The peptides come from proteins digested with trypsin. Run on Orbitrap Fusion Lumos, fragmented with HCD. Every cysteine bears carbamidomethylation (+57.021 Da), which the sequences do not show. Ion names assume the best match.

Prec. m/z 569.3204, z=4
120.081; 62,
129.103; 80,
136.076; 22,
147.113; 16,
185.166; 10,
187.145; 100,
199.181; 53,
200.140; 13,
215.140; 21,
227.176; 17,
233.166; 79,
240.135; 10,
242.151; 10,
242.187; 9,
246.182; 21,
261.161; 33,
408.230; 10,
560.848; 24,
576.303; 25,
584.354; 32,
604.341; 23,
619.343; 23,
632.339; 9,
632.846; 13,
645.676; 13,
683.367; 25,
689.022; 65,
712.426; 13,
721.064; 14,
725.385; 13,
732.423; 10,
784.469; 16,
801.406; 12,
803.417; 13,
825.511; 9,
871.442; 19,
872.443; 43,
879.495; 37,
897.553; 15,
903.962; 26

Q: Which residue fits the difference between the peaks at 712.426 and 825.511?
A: A difference of 113.085 is observed; it matches leucine or isoleucine (L/I), residue mass 113.084.

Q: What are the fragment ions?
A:
mz,ion
147.11,y1
246.18,y2
803.42,y7
576.30,y10++
632.85,y11++
725.39,y13++
903.96,y16++
645.68,y17+++
683.37,y18+++
721.06,y19+++
227.18,b2
712.43,b6
825.51,b7
129.10,y1-H2O
199.18,a2
136.08,Imm-Y

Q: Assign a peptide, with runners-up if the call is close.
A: {"IILKEDIANLGYKDDVVEVK": "99%"}

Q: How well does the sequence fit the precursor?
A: Theoretical m/z 569.3202; mass error +0.3 ppm.

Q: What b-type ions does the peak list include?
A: b2, b6 and b7.